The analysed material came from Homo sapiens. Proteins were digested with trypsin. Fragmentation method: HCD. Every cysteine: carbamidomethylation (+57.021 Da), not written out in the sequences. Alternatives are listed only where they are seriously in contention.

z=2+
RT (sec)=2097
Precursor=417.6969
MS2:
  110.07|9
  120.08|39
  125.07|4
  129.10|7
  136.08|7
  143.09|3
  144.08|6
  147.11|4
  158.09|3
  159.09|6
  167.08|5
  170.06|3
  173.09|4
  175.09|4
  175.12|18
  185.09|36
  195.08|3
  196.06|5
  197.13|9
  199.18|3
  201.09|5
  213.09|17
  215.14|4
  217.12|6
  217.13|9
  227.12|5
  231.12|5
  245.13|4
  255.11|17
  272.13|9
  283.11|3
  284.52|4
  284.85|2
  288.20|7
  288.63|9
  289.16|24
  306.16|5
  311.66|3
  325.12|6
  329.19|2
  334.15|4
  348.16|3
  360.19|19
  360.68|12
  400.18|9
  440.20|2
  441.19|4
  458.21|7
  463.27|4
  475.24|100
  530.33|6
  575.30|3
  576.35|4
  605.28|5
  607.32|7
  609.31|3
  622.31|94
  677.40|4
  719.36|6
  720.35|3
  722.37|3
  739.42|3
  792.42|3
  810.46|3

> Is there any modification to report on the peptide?
No, nothing to report.

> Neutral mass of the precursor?
In daltons, 833.379, from (m/z − 1.00728) × 2.

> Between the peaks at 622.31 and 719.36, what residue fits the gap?
Taking the difference yields 97.05, in agreement with proline (P), residue mass 97.05.

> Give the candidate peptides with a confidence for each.
DPFWNR
How sure: very strong
Other possibilities: none in contention

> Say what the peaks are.
y3 (475.24), y4 (622.31), imm. F (120.08), a2 (185.09), y2 (289.16), y5^2 (360.19), y1 (175.12), b2 (213.09), PF-CO internal (217.13), y2-NH3 (272.13), y3-NH3 (458.21), imm. W (159.09), y5 (719.36), FW-CO internal (306.16), y4-NH3 (605.28), PF internal (245.13), FW internal (334.15), b2-H2O (195.08), y4^2 (311.66), y1-NH3 (158.09)

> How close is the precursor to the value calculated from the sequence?
Calc. m/z 417.6983, error -3.3 ppm.

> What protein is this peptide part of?
Nuclear pore complex protein Nup155 (NUP155, O75694), residues 1311 to 1316.